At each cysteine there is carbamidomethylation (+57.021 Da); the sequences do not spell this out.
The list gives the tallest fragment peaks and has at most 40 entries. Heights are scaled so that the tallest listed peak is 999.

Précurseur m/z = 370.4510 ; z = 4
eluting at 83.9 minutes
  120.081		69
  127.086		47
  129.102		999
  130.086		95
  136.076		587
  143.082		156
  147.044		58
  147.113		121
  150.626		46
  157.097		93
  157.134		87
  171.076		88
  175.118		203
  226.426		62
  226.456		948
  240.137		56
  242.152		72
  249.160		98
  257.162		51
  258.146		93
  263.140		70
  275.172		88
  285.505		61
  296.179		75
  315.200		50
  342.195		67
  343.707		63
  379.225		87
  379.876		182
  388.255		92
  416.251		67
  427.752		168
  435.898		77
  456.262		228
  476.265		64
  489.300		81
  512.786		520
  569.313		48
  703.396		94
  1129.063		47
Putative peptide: GVQGP(ox)P(ox)GPAGKP(ox)GRR
Chance of being right: 75%
Close rivals: none of these (prob. 25%)
Peak identities:
- 175.12: y1
- 130.09: y3^3+
- 315.20: y5^2+
- 343.71: y6^2+
- 379.23: y7^2+
- 427.75: y8^2+
- 285.51: y8^3+
- 456.26: y9^2+
- 512.79: y10^2+
- 342.20: y10^3+
- 569.31: y11^2+
- 379.88: y11^3+
- 157.10: b2
- 129.10: a2
- 257.16: a3
- 143.08: internal-GP(ox)-28
- 171.08: internal-GP(ox)
- 242.15: internal-KP(ox)

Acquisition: Sample origin: Homo sapiens. Peptides were generated by digestion with trypsin. Acquisition was done on Orbitrap Exploris 480.